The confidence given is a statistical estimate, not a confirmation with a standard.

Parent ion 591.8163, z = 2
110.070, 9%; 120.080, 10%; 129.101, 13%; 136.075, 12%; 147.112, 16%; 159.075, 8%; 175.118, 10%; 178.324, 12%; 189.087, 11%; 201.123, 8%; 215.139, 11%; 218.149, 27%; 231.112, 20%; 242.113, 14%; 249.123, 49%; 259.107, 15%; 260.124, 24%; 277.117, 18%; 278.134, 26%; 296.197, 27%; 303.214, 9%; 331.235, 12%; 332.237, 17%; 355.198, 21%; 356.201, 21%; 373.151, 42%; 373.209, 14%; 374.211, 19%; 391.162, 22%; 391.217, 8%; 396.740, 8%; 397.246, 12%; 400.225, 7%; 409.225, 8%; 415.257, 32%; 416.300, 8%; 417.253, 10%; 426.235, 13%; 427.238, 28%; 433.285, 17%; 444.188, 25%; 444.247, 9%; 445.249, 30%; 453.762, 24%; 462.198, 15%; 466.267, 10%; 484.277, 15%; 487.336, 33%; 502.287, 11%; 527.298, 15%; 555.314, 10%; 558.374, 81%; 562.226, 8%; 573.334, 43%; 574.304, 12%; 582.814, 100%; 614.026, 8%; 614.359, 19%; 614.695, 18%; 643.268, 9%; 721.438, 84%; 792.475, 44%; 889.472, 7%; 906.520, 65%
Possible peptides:
  EFNAYAALRK (confidence 99%)
Elemental formula: C54H83N15O15 | Error: -1.1 ppm | Intensity explained: 54% | Neutral mass: 1181.618 Da | Order taken from the database: none
Peak assignments: {"582.814": "parent-H2O^2+", "721.438": "y6", "558.374": "y5", "906.520": "y8", "249.123": "a2", "792.475": "y7", "373.151": "b3-H2O", "487.336": "y4", "445.249": "y8-NH3^2+", "444.188": "b4-H2O", "453.762": "y8^2+", "391.162": "b3", "277.117": "b2", "147.112": "y1", "527.298": "y9^2+", "462.198": "b4", "259.107": "b2-H2O", "129.101": "y1-H2O", "136.075": "immonium Y", "120.080": "immonium F", "303.214": "y2", "416.300": "y3", "396.740": "y7^2+"}

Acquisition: The study covers Yarrowia lipolytica and Rhodotorula toruloides. Recorded for this sample: strain: IFO0880; material: cells; method: label-free data-dependent acquisition, Orbitrap Fusion Lumos. Digestion enzyme: trypsin. Precursor fragmentation: HCD.